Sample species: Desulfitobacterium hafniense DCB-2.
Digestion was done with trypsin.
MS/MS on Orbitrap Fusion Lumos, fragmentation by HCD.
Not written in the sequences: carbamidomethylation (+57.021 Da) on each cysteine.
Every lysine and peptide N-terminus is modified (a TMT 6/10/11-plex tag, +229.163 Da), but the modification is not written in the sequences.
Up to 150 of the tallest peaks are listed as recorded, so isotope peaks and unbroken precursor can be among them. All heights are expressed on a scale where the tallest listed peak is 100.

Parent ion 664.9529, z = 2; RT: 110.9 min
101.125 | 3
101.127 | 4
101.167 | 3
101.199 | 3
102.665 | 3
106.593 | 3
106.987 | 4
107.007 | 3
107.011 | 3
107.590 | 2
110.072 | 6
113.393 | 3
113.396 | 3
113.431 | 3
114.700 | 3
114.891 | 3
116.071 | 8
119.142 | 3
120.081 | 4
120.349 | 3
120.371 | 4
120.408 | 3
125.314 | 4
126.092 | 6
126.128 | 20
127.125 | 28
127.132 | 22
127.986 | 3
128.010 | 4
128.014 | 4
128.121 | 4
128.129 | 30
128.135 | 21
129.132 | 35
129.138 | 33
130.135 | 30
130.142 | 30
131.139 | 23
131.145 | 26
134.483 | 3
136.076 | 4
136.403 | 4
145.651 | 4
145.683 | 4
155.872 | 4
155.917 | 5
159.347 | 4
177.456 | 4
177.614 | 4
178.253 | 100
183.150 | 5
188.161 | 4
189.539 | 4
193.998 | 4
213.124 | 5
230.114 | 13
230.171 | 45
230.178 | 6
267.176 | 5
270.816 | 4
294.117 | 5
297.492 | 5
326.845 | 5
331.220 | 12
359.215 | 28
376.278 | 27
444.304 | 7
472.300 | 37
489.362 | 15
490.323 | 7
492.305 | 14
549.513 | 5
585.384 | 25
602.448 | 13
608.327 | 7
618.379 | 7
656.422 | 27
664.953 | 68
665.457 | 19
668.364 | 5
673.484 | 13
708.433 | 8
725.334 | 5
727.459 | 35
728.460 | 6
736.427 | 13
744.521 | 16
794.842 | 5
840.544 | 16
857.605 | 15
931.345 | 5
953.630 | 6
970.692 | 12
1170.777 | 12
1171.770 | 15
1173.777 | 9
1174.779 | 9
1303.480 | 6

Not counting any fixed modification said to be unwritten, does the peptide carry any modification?
No modifications to list.

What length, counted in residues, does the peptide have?
Peptide length = 8 residues.

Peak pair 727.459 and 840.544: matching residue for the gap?
They sit 113.085 apart, and that matches leucine or isoleucine (L/I) (residue mass 113.084).

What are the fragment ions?
y1 +K: 376.278
y2 +I: 489.362
y3 +I: 602.448
y4 +A: 673.484
y5 +A: 744.521
y6 +L: 857.605
y7 +L: 970.692
b1 +E: 359.215
b2 +L: 472.300
b3 +L: 585.384
b4 +A: 656.422
b5 +A: 727.459
b6 +I: 840.544
b7 +I: 953.630
a1: 331.220
a2: 444.304
parent++: 664.953
intact tag: 230.171
tag reporter: 126.128
tag reporter: 127.125
tag reporter: 127.132
tag reporter: 128.121
tag reporter: 128.129
tag reporter: 128.135
tag reporter: 129.132
tag reporter: 129.138
tag reporter: 130.135
tag reporter: 130.142
tag reporter: 131.139
tag reporter: 131.145
parent++ iso1: 665.457
b5 iso1: 728.460

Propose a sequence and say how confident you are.
ELLAAIIK
How sure: high, 99%

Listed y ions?
y1, y2, y3, y4, y5, y6 and y7.

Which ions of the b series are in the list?
b1, b2, b3, b4, b5, b6 and b7.

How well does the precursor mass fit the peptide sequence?
Referenced to the computed m/z of 664.9495, the error is +5.1 ppm.